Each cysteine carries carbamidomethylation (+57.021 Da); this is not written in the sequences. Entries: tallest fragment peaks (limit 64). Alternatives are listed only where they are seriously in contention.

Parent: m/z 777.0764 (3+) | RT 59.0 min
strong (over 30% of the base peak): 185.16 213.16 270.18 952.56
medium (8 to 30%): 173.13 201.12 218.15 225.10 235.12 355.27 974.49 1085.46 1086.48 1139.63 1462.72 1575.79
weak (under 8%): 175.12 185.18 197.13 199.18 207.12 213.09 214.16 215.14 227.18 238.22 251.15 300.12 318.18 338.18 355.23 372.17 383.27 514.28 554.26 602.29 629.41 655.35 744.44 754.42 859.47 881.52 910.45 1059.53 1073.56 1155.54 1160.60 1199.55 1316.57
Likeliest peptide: IVGLFSHLSNTSVDDDRAALAK
Posterior probability: 0.99
Modified residues: none
Chemical formula: C101H165N29O34
Calculated mass: 2328.2074 Da
Mass error: -0.0 ppm
Bond coverage: 12 of 21
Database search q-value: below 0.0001
Interpreted peaks:
* 185.16 = a2
* 201.12 = y2-17
* 213.16 = b2
* 218.15 = y2
* 225.10 = int(SH)
* 251.15 = int(HL)
* 270.18 = b3
* 318.18 = int(GLF)
* 338.18 = int(SHL)
* 355.27 = a4
* 372.17 = int(FSH)
* 383.27 = b4
* 629.41 = y6
* 744.44 = y7
* 754.42 = b7
* 859.47 = y8
* 974.49 = y9
* 1073.56 = y10
* 1160.60 = y11
* 1462.72 = y14
* 1575.79 = y15

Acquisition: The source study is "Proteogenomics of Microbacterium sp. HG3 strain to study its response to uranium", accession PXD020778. Sampled organism(s): Microbacterium sp. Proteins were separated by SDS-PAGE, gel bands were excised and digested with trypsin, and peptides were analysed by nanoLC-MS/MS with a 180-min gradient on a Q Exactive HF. Recorded for this sample: strain: HG3. Digested with trypsin. Analysis was carried out on Q Exactive HF.